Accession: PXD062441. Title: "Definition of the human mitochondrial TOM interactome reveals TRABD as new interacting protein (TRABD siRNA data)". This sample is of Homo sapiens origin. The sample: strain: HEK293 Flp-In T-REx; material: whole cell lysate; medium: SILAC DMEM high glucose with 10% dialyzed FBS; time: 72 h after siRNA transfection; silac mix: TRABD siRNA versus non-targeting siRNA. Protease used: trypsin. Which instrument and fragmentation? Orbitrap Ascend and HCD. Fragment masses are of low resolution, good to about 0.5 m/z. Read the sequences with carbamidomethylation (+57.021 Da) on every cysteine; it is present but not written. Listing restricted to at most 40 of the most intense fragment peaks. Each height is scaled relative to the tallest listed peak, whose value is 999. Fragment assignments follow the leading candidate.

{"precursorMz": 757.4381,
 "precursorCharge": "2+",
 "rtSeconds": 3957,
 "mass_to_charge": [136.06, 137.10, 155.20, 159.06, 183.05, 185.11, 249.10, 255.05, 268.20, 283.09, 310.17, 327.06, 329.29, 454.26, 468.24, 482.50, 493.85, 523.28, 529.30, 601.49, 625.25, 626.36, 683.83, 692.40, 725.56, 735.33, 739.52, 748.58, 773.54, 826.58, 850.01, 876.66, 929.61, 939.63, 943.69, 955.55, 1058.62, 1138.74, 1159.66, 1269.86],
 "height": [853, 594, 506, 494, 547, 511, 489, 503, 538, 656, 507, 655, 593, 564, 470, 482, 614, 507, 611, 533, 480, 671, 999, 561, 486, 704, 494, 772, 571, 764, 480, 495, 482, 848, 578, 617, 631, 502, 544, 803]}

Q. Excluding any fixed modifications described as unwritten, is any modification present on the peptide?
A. Yep: a heavy SILAC label on K15.

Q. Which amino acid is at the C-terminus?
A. Lysine, written K.

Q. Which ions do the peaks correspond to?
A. {"y1": 155.20, "y2": 268.20, "y4": 454.26, "y14^2": 683.83, "y7": 725.56, "precursor-H2O^2": 748.58, "y8": 826.58, "y9": 939.63, "y13": 1269.86}

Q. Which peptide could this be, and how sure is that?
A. FPSGSVLTGTLSVLK(+8), probability 0.99

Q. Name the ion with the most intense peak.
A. For m/z 683.83, the assignment is y14^2: the last 14 residues (PSGSVLTGTLSVLK), charge 2+.

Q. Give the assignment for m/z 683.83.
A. For m/z 683.83, the assignment is y14^2: the last 14 residues (PSGSVLTGTLSVLK), charge 2+.

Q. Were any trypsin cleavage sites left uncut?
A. Missed sites: 0.

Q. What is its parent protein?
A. Tubulin-specific chaperone E (TBCE, Q15813), residues 193 to 207.